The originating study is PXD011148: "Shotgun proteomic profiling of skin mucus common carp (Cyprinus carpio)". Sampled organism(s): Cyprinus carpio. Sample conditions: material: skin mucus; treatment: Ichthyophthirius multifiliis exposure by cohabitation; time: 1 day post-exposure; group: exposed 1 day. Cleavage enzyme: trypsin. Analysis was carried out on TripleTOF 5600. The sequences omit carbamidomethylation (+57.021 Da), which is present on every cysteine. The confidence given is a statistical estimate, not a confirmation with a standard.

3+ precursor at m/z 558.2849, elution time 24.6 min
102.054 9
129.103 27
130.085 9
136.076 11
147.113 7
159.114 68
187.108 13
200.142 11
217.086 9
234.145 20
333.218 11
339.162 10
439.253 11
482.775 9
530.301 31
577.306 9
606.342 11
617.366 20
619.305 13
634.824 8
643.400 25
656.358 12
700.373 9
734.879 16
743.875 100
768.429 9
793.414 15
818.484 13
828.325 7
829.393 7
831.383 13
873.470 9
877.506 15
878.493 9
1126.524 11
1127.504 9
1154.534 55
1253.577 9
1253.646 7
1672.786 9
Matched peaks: 102.054 -> imm E, 129.103 -> y1-H2O, 130.085 -> y1-NH3, 147.113 -> y1, 159.114 -> a2, 187.108 -> b2, 234.145 -> y2, 333.218 -> y3, 656.358 -> y6, 734.879 -> y13-H2O++, 743.875 -> y13++, 793.414 -> y14++, 1253.646 -> y11-NH3
Hits:
* SVSEELDRTPPEVSK [90%]
PTMs: none | Elemental formula: C70H117N19O28 | Matched intensity: 46% | Neutral mass: 1671.833 Da